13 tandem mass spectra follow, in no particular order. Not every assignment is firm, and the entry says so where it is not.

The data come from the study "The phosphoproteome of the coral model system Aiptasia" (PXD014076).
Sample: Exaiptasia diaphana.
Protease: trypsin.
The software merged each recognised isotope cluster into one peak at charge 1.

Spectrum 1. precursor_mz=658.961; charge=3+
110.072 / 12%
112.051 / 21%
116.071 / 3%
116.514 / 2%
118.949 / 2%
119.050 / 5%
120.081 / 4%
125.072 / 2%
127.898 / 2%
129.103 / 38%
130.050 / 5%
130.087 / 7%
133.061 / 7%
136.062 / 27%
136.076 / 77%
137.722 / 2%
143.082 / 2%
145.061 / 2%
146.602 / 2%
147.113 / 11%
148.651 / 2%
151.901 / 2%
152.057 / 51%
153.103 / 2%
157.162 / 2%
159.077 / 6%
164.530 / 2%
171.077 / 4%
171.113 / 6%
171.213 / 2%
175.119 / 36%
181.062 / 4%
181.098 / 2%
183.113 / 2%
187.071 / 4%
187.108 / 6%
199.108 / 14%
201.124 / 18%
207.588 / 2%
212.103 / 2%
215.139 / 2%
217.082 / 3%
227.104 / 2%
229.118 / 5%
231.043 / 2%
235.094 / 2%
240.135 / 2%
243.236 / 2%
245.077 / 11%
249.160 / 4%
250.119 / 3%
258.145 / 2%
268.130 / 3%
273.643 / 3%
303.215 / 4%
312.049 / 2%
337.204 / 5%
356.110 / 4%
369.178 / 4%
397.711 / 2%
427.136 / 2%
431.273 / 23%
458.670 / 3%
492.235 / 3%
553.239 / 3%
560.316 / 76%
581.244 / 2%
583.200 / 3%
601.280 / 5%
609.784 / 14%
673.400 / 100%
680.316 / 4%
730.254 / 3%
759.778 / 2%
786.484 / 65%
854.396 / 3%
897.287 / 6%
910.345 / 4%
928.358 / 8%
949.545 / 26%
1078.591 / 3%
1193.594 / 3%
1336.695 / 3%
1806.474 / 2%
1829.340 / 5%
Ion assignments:
- 175.12: y1
- 303.22: y2
- 431.27: y3
- 560.32: y4
- 673.40: y5
- 337.20: y5++
- 786.48: y6
- 949.55: y7
- 1078.59: y8
- 199.11: b2
- 897.29: b8
- 181.10: b2-H2O
- 268.13: b3-H3PO4
- 369.18: b4-H3PO4
- 928.36: b9-H3PO4
- 171.11: a2
- 159.08: internal TG
- 187.07: internal GE
- 217.08: internal ED-CO
- 245.08: internal ED
- 136.08: Imm-Y
Ranked matches: {"TPS[+79.9663]TGEEDEYLIEQKR": "70%", "TPST[+79.9663]GEEDEYLIEQKR": "15%", "T[+79.9663]PSTGEEDEYLIEQKR": "10%"}
These differ only in where the modification sits.

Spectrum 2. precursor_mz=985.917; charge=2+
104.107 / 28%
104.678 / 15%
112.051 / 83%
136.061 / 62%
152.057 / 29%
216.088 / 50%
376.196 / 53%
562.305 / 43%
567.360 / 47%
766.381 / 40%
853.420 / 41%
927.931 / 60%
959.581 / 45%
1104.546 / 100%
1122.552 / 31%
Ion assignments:
- 376.20: y4
- 562.31: y6
- 766.38: y8
- 853.42: y9
- 1122.55: y12-H3PO4
Ranked matches: {"ATAGSS[+79.9663]PVS[+79.9663]SLSGFSVGSGR": "35%", "ATAGSS[+79.9663]PVSS[+79.9663]LSGFSVGSGR": "20%", "ATAGS[+79.9663]SPVS[+79.9663]SLSGFSVGSGR": "15%", "ATAGS[+79.9663]SPVSS[+79.9663]LSGFSVGSGR": "10%"}
These differ only in where the modification sits.

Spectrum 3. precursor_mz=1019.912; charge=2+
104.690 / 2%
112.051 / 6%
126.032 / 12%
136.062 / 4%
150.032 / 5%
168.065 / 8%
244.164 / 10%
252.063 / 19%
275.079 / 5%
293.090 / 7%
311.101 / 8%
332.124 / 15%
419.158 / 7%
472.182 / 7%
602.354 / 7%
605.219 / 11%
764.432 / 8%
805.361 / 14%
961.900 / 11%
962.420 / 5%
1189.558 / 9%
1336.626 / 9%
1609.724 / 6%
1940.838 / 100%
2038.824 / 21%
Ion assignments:
- 244.16: y2
- 602.35: y5
- 1189.56: y10
- 1336.63: y11
- 1609.72: y14
- 805.36: y14++
- 332.12: b3-H3PO4
- 419.16: b4-H3PO4
- 605.22: b6-H3PO4
- 2038.82: precursor
Ranked matches: {"S[+79.9663]FDSADFDDEDIKETPK": "90%"}
Calculated monoisotopic mass: 2037.8092 Da | Matched intensity: 34% | Order taken from the database: S1-D3, S4-D6, D8-I12, K13-T15, P16-K17

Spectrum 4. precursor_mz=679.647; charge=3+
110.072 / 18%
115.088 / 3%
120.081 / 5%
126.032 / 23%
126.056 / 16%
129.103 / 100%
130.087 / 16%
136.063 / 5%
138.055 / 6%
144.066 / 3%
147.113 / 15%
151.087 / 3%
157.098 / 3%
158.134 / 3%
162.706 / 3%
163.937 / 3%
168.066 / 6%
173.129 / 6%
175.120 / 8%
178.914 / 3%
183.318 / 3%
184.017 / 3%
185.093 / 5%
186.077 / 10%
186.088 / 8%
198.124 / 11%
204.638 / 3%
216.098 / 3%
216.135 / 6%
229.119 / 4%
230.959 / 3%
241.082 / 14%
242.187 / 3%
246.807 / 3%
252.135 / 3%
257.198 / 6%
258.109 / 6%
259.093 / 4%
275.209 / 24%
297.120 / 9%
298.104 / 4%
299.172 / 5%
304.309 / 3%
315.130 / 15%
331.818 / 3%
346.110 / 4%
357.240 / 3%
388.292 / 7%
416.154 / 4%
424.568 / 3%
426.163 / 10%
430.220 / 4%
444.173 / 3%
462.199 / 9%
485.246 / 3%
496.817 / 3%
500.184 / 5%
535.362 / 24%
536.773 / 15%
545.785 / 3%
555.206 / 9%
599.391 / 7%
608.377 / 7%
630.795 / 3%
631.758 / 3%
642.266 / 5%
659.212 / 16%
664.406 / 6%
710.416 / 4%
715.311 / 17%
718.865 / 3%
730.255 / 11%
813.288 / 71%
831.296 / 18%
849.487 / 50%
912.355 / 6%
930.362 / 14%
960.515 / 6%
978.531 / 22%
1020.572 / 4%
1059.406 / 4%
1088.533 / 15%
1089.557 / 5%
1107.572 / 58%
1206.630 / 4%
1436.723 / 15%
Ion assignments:
- 147.11: y1
- 275.21: y2
- 388.29: y3
- 535.36: y4
- 664.41: y5
- 849.49: y7
- 978.53: y8
- 1107.57: y9
- 1206.63: y10
- 216.14: b2
- 659.21: b5
- 730.26: b6
- 831.30: b7
- 416.15: b7++
- 930.36: b8
- 1059.41: b9
- 129.10: y1-H2O
- 130.09: y1-NH3
- 257.20: y2-H2O
- 960.52: y8-H2O
- 1089.56: y9-H2O
- 198.12: b2-H2O
- 299.17: b3-H3PO4
- 813.29: b7-H2O
- 912.36: b8-H2O
- 186.09: internal GQ
- 229.12: internal VE
- 241.08: internal EE-H2O
- 242.19: internal IK
- 258.11: internal QE
- 259.09: internal EE
- 297.12: internal EGQ-H2O
- 315.13: internal EGQ
- 444.17: internal EEGQ
- 462.20: internal GQEF
- 120.08: Imm-F
Ranked matches: {"KST[+79.9663]M[+15.9949]DATVEEGQEFIKK": "65%", "KS[+79.9663]TM[+15.9949]DATVEEGQEFIKK": "35%"}
These differ only in where the modification sits.

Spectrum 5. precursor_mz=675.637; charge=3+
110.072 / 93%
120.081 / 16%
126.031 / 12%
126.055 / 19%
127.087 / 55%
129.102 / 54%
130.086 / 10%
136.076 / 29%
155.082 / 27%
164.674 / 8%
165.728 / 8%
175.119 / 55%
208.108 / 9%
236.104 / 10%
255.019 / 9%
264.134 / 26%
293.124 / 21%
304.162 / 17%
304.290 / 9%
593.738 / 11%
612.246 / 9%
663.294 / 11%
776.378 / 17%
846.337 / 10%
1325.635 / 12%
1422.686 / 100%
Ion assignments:
- 175.12: y1
- 304.16: y2
- 663.29: y5
- 776.38: y6
- 1325.64: y11
- 1422.69: y12
- 155.08: b2
- 127.09: a2
- 110.07: Imm-H
Ranked matches: {"GPSS[+79.9663]PPPPDLSHLTEEER": "75%", "GPS[+79.9663]SPPPPDLSHLTEEER": "15%"}
These differ only in where the modification sits.

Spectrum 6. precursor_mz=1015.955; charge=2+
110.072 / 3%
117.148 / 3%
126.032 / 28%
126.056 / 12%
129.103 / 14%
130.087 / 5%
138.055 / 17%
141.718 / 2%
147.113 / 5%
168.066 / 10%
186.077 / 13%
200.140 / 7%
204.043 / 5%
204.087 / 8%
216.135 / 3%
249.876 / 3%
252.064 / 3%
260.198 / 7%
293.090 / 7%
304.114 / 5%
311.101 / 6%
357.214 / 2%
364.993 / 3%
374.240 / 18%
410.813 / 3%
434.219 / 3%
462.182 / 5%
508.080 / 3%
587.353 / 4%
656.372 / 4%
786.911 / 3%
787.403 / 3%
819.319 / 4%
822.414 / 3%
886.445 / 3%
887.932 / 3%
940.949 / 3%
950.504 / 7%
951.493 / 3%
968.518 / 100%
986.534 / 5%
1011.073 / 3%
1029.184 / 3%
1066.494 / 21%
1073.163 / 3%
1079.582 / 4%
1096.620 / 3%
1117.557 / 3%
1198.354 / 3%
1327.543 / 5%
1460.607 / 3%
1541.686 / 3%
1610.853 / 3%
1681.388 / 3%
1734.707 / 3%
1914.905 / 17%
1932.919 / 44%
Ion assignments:
- 147.11: y1
- 260.20: y2
- 374.24: y3
- 587.35: y5
- 1066.49: y9
- 462.18: b5
- 129.10: y1-H2O
- 130.09: y1-NH3
- 357.21: y3-NH3
- 656.37: y6-H3PO4
- 968.52: y9-H3PO4
- 1096.62: y10-H3PO4
- 786.91: y15-H3PO4++
- 887.93: y17-H3PO4++
- 819.32: b9-H2O
- 304.11: internal TSD
Ranked matches: {"GTSDTSSNSKPTNS[+79.9663]NVNLK": "90%", "GTSDTSSNSKPT[+79.9663]NSNVNLK": "10%"}
These differ only in where the modification sits.
Calculated monoisotopic mass: 2029.8954 Da | Matched intensity: 43% | Order taken from the database: G1-T5, S6-K10, P11-S14, N15-V16

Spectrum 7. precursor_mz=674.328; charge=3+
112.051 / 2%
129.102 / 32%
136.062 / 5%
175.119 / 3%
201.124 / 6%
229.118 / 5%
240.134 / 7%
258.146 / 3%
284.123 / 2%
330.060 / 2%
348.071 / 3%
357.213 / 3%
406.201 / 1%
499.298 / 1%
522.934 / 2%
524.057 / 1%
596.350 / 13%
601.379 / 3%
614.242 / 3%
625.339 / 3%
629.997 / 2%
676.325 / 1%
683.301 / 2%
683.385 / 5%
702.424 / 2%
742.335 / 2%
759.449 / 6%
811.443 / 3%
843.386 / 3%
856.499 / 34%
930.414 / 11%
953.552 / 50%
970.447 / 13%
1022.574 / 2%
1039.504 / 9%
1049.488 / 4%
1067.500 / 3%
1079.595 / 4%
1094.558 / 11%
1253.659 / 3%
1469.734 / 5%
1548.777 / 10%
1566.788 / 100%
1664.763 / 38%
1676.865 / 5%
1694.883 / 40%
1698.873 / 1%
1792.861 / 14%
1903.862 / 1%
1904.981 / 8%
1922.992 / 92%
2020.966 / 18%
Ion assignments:
- 175.12: y1
- 601.38: y5
- 702.42: y6
- 759.45: y7
- 856.50: y8
- 953.55: y9
- 676.33: y13++
- 1664.76: y16
- 1792.86: y17
- 229.12: b2
- 357.21: b3
- 1022.57: y10-H3PO4
- 1079.60: y11-H3PO4
- 1253.66: y13-H3PO4
- 1469.73: y15-H3PO4
- 1566.79: y16-H3PO4
- 1694.88: y17-H3PO4
- 970.45: b10-H3PO4
- 1067.50: b11-H3PO4
- 201.12: a2
- 2020.97: precursor
- 240.13: internal EK-H2O
- 258.15: internal EK
Ranked matches: {"VEKPSESSGS[+79.9663]PPGTGLQKR": "95%"}
Calculated monoisotopic mass: 2019.9626 Da | Matched intensity: 60% | Order taken from the database: V1-E2, P4-E6, S7-S10, G15-K18

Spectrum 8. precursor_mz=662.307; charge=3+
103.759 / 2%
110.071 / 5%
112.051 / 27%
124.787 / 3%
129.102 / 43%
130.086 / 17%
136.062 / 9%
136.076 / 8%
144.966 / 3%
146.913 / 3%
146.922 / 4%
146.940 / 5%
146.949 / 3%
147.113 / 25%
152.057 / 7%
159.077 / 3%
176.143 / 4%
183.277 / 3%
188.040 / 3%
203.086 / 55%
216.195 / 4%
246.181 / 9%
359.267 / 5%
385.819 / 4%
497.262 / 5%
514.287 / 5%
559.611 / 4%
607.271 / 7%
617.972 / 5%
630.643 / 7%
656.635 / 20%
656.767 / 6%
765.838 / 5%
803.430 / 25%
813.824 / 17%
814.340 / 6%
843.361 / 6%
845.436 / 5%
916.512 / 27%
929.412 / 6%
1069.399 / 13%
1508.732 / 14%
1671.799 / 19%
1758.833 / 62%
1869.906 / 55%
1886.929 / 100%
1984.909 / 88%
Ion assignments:
- 147.11: y1
- 246.18: y2
- 359.27: y3
- 803.43: y6
- 916.51: y7
- 1069.40: b8
- 813.82: b12++
- 129.10: y1-H2O
- 130.09: y1-NH3
- 1508.73: y12-H3PO4
- 1671.80: y13-H3PO4
- 1758.83: y14-H3PO4
- 843.36: b7-H3PO4
- 656.64: precursor-NH3+++
- 1984.91: precursor
- 110.07: Imm-H
- 136.08: Imm-Y
Ranked matches: {"KSYS[+79.9663]EEHQIEWEIVK": "65%", "KS[+79.9663]YSEEHQIEWEIVK": "30%", "KSY[+79.9663]SEEHQIEWEIVK": "5%"}
These differ only in where the modification sits.

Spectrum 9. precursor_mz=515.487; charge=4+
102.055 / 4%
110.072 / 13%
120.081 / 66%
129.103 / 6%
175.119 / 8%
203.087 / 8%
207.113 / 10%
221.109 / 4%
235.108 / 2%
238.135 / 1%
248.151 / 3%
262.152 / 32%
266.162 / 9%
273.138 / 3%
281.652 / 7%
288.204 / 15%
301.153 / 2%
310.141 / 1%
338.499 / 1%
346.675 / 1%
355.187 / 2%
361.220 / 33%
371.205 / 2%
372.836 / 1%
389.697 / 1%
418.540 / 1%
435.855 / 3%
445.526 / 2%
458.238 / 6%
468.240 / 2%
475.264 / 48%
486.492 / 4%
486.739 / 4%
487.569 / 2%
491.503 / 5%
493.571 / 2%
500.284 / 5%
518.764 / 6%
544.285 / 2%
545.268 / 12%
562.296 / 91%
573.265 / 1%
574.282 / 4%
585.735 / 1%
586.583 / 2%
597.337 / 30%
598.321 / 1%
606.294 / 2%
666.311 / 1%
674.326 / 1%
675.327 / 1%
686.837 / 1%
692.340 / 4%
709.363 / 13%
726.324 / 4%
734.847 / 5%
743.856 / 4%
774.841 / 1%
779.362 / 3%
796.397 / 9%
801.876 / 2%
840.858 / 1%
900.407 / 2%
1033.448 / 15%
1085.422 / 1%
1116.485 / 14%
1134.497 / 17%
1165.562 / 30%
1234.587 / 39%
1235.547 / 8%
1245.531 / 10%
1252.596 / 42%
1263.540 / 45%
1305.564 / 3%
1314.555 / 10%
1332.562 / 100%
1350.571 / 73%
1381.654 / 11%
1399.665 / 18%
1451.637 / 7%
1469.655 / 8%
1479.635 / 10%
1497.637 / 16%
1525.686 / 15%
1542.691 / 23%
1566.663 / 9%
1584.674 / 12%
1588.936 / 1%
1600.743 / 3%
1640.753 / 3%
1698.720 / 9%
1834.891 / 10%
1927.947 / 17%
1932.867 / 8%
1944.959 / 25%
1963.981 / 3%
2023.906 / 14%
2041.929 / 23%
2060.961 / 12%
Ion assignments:
- 175.12: y1
- 262.15: y2
- 361.22: y3
- 475.26: y4
- 238.14: y4++
- 562.30: y5
- 281.65: y5++
- 709.36: y6
- 355.19: y6++
- 796.40: y7
- 266.16: b2
- 1033.45: b8
- 1134.50: b9
- 1263.54: b10
- 1350.57: b11
- 1497.64: b12
- 1584.67: b13
- 1698.72: b14
- 458.24: y4-NH3
- 544.29: y5-H2O
- 545.27: y5-NH3
- 273.14: y5-NH3++
- 692.34: y6-NH3
- 346.68: y6-NH3++
- 779.36: y7-NH3
- 389.70: y7-H2O++
- 248.15: b2-H2O
- 900.41: b7-H2O
- 468.24: b8-H3PO4++
- 1116.49: b9-H2O
- 518.76: b9-H3PO4++
- 1165.56: b10-H3PO4
- 1245.53: b10-H2O
- 1252.60: b11-H3PO4
- 1332.56: b11-H2O
- 1399.67: b12-H3PO4
- 1479.64: b12-H2O
- 1566.66: b13-H2O
- 743.86: b13-H3PO4++
- 1600.74: b14-H3PO4
- 840.86: b14-H2O++
- 1235.55: a10
- 1469.66: a12
- 207.11: internal SF-CO
- 235.11: internal SF
- 301.15: internal SNV
- 102.06: Imm-E
- 110.07: Imm-H
- 120.08: Imm-F
Ranked matches: {"HKS[+79.9663]TDRLDTESFSNVSR": "80%", "HKST[+79.9663]DRLDTESFSNVSR": "15%"}
These differ only in where the modification sits.

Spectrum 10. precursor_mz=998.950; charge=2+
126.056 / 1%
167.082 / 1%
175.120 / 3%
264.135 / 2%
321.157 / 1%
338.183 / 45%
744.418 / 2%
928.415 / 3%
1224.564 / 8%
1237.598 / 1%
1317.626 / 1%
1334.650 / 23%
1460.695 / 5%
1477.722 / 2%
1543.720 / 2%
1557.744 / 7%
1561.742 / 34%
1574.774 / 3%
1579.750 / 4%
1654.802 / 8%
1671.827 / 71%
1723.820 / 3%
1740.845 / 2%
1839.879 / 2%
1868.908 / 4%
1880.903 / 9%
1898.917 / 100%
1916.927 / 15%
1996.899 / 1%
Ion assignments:
- 175.12: y1
- 338.18: y2
- 928.42: y7
- 1224.56: y10
- 1477.72: y12
- 1574.77: y13
- 1671.83: y14
- 321.16: y2-NH3
- 1460.70: y12-NH3
- 1557.74: y13-NH3
- 1654.80: y14-NH3
- 1740.85: y15-H3PO4
- 1561.74: b15-H3PO4
- 1996.90: precursor
Ranked matches: {"SAS[+79.9663]PPPRPAQPTNYDYR": "85%", "S[+79.9663]ASPPPRPAQPTNYDYR": "10%"}
These differ only in where the modification sits.
Calculated monoisotopic mass: 1995.8840 Da | Matched intensity: 53% | Order taken from the database: S1-S3, P6-R7, P8-Q10, P11-D15

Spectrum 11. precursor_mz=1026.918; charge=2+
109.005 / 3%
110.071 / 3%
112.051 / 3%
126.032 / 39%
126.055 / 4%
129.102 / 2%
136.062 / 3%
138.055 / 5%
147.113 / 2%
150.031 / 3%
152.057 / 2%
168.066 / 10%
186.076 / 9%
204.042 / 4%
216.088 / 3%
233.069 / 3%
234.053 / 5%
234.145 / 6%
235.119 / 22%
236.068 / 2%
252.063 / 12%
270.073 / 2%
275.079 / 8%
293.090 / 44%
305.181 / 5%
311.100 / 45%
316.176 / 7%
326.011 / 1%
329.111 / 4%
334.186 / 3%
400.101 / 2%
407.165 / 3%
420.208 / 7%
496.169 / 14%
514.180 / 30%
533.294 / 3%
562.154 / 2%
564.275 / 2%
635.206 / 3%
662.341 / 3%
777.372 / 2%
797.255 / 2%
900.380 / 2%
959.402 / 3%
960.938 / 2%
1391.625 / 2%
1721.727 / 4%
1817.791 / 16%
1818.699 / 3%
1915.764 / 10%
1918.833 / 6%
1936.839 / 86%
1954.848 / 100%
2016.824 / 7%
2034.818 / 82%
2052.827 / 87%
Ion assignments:
- 147.11: y1
- 234.15: y2
- 305.18: y3
- 420.21: y4
- 533.29: y5
- 662.34: y6
- 777.37: y7
- 1818.70: y16
- 1915.76: y17
- 235.12: b2
- 334.19: b3
- 564.28: b5
- 129.10: y1-H2O
- 1817.79: y17-H3PO4
- 316.18: b3-H2O
- 1721.73: b16-H3PO4
- 2052.83: precursor
- 110.07: Imm-H
Ranked matches: {"HPVTEGEES[+79.9663]ETDEIDASK": "60%", "HPVTEGEESET[+79.9663]DEIDASK": "25%"}
These differ only in where the modification sits.

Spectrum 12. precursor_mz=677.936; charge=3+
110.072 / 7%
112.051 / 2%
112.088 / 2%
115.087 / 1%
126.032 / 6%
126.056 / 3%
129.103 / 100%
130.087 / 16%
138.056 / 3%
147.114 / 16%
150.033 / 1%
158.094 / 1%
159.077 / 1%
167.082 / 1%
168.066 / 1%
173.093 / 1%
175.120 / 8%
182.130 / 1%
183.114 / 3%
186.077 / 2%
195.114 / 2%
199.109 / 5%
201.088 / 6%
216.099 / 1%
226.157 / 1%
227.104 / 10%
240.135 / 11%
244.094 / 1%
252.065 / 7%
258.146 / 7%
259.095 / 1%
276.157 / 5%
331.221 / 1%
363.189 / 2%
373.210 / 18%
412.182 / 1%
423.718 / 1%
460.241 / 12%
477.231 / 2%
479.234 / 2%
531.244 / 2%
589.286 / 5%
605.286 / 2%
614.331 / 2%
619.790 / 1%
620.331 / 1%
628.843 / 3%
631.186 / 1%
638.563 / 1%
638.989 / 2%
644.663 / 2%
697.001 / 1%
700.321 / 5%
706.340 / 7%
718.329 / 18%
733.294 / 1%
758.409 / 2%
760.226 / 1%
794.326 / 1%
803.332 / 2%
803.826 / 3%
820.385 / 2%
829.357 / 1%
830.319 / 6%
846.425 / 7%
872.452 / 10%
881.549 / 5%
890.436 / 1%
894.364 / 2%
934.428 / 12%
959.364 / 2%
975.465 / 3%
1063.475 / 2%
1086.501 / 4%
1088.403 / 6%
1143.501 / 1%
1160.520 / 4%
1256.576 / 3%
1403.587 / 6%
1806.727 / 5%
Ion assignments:
- 147.11: y1
- 276.16: y2
- 373.21: y3
- 460.24: y4
- 589.29: y5
- 718.33: y6
- 846.43: y7
- 423.72: y7++
- 975.47: y8
- 531.24: b5
- 129.10: y1-H2O
- 130.09: y1-NH3
- 258.15: y2-H2O
- 700.32: y6-H2O
- 479.23: y8-H2O++
- 1086.50: y9-H2O
- 1403.59: y12-H3PO4
- 803.33: y14-H3PO4++
- 182.13: b2-H2O
- 183.11: b2-NH3
- 830.32: b8-H3PO4
- 959.36: b9-H3PO4
- 1088.40: b10-H3PO4
- 894.36: b16-H3PO4++
Ranked matches: {"KAESDDS[+79.9663]DEEKEESPEK": "95%"}
Calculated monoisotopic mass: 2030.7841 Da | Matched intensity: 60% | Order taken from the database: K1-D5, D6-E9

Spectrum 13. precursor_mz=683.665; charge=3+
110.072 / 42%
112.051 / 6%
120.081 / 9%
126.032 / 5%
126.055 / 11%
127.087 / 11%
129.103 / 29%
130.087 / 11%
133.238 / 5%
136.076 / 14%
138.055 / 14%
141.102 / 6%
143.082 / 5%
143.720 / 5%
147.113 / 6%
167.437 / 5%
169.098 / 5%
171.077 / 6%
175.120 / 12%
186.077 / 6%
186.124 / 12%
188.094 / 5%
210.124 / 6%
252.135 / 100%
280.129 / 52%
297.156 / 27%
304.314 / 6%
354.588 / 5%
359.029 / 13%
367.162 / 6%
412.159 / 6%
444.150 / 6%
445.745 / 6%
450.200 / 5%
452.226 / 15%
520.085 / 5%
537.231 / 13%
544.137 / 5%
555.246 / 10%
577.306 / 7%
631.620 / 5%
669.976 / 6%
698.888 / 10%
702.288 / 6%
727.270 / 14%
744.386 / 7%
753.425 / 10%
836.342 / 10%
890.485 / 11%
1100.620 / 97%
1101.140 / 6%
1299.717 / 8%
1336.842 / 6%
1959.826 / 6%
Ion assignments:
- 147.11: y1
- 753.43: y6
- 890.49: y7
- 445.75: y7++
- 1100.62: y9
- 1299.72: y11
- 698.89: y12++
- 129.10: y1-H2O
- 130.09: y1-NH3
- 280.13: b3-H3PO4
- 367.16: b4-H3PO4
- 555.25: b6-H3PO4
- 297.16: internal PAQ
- 110.07: Imm-H
Ranked matches: {"[+42.0106]-AS[+79.9663]PSTSPAQPLHVQHLEK": "70%", "[+42.0106]-ASPSTS[+79.9663]PAQPLHVQHLEK": "15%", "[+42.0106]-ASPS[+79.9663]TSPAQPLHVQHLEK": "5%"}
These differ only in where the modification sits.